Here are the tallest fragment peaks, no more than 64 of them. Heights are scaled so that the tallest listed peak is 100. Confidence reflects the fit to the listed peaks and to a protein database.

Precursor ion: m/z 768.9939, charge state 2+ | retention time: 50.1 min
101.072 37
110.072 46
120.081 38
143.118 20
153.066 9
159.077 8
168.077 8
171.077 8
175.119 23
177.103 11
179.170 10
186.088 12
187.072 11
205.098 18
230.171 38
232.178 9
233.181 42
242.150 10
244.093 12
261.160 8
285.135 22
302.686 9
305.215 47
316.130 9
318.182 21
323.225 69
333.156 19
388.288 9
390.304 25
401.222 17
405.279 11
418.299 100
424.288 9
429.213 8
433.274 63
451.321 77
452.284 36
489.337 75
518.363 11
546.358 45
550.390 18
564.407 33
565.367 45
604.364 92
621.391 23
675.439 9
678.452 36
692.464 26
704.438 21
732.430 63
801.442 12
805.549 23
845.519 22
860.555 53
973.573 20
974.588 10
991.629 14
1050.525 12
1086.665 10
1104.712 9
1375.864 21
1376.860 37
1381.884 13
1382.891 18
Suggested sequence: (+304.21)-QLWLQLK(+304.21)
Reliability: 99%
Modifications: a TMTpro tag on the N-terminus and a TMTpro tag on K7
Chemical formula: C61[13C]14H123N13[15N]4O16
Theoretical neutral mass: 1535.9685 Da
Error: +3.1 ppm
Bonds covered: 6 of 6
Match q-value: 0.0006
Organism: Homo sapiens
Observed mass: 1535.973 Da
Residues the ladder does not order: none
Assignments:
101.072 37 imm. Q
110.072 46 none
120.081 38 none
143.118 20 none
153.066 9 none
159.077 8 none
168.077 8 none
171.077 8 none
175.119 23 none
177.103 11 none
179.170 10 none
186.088 12 none
187.072 11 none
205.098 18 none
230.171 38 none
232.178 9 none
233.181 42 none
242.150 10 none
244.093 12 none
261.160 8 none
285.135 22 none
302.686 9 none
305.215 47 whole tag
316.130 9 none
318.182 21 none
323.225 69 none
333.156 19 none
388.288 9 none
390.304 25 none
401.222 17 none
405.279 11 a1
418.299 100 none
424.288 9 none
429.213 8 none
433.274 63 b1
451.321 77 y1
452.284 36 none
489.337 75 none
518.363 11 a2
546.358 45 b2
550.390 18 none
564.407 33 y2
565.367 45 none
604.364 92 none
621.391 23 none
675.439 9 y3-NH3
678.452 36 none
692.464 26 y3
704.438 21 a3
732.430 63 none
801.442 12 none
805.549 23 y4
845.519 22 b4
860.555 53 none
973.573 20 b5
974.588 10 none
991.629 14 y5
1050.525 12 none
1086.665 10 b6
1104.712 9 y6
1375.864 21 none
1376.860 37 none
1381.884 13 none
1382.891 18 none

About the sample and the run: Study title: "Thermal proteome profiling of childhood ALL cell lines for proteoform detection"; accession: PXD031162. Sample species: Homo sapiens. Thermal proteome profiling of 20 childhood B cell precursor acute lymphoblastic leukemia cell lines was used to detect functional proteoform groups from peptide melting curves and to link proteoform thermal stability to drug sensitivity. Each TMTpro 16-plex set combines eight heating temperatures (41–63 °C) of two cell lines and was deeply fractionated by HiRIEF before LC-MS/MS. Recorded for this sample: material: cells; health: childhood B cell precursor acute lymphoblastic leukemia; extract: soluble protein after heat treatment; fraction: 56. Digestion enzyme: trypsin. MS instrument: Q Exactive HF | fragmentation: HCD.